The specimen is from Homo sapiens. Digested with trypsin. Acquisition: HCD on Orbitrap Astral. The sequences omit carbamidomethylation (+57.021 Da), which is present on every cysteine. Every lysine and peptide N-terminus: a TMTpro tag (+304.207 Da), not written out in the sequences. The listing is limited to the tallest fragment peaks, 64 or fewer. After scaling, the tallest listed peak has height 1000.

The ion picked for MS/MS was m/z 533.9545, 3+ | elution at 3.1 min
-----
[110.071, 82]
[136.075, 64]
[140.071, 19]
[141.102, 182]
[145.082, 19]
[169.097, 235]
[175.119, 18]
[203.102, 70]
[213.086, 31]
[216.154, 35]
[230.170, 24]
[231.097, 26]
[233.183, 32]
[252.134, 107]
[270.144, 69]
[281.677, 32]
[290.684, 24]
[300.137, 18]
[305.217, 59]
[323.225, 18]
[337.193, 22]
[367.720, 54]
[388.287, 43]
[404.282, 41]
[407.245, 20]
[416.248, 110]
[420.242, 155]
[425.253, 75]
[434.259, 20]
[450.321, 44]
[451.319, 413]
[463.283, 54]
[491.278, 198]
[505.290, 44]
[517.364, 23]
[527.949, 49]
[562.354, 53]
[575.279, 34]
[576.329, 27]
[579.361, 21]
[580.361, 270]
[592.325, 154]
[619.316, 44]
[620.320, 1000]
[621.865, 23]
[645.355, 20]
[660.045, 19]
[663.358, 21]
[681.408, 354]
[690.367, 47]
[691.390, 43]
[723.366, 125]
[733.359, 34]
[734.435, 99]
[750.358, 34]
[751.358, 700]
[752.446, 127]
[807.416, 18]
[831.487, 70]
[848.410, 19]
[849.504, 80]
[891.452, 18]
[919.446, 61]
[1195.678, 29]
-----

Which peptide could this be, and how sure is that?
DAEMPATEK
Match confidence: very strong

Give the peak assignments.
[(141.102, "int PA-CO"), (169.097, "int PA"), (203.102, "int TE-CO"), (213.086, "int TE-H2O"), (231.097, "int TE"), (252.134, "int PAT-H2O"), (270.144, "int PAT"), (281.677, "y2-H2O 2+"), (290.684, "y2 2+"), (300.137, "int MPA"), (305.217, "cleaved tag"), (367.720, "y4-H2O 2+"), (416.248, "y5-H2O 2+"), (420.242, "b1"), (425.253, "y5 2+"), (451.319, "y1"), (463.283, "a2"), (491.278, "b2"), (527.949, "p-H2O 3+"), (562.354, "y2-H2O"), (580.361, "y2"), (592.325, "a3"), (620.320, "b3"), (681.408, "y3"), (723.366, "a4"), (734.435, "y4-H2O"), (751.358, "b4"), (752.446, "y4"), (831.487, "y5-H2O"), (848.410, "b5"), (849.504, "y5"), (891.452, "a6"), (919.446, "b6")]